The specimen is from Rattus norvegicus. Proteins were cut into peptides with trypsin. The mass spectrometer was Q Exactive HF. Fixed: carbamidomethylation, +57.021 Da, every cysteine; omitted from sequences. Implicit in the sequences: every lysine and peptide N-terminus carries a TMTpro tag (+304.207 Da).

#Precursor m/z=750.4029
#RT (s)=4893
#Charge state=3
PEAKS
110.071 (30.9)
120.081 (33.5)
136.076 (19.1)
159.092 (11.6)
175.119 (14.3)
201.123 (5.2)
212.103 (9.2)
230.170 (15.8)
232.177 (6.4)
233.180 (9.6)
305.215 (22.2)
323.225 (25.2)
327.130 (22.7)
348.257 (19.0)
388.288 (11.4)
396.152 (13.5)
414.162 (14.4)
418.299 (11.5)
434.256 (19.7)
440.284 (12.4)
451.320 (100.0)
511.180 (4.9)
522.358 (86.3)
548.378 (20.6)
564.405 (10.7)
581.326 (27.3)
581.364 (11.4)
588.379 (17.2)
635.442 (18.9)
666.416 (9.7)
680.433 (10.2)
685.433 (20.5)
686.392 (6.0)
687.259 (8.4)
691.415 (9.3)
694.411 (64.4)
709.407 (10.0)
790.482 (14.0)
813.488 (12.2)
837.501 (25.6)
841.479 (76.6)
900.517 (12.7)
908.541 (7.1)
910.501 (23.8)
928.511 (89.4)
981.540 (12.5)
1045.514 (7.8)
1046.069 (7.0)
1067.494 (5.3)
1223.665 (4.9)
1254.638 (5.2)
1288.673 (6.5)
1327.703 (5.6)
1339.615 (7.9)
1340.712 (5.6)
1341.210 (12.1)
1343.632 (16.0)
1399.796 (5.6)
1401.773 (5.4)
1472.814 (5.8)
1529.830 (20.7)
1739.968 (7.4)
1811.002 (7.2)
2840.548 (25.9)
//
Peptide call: EFLFSPNDSASDIAK
Certainty: 99%
Not ruled out: none
Chemical formula: C89[13C]14H159N19[15N]4O32; Calculated monoisotopic mass: 2248.1873 Da; Matched intensity: 57%; Cleavages seen: 11 of 14; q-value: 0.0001; Measured neutral mass: 2248.187 Da; Order not shown by the fragments: P6-D8, S11-D12
Fragment annotation: F immonium 120.081, internal PN 212.103, tag ion 305.215, internal PND 327.130, internal SPND 414.162, b1 434.256, y1 451.320, y2 522.358, b2 581.326, y3 635.442, a3 666.416, b3 694.411, a4 813.488, y5 837.501, b4 841.479, a5 900.517, y6 908.541, b5-H2O 910.501, b5 928.511, b8 1254.638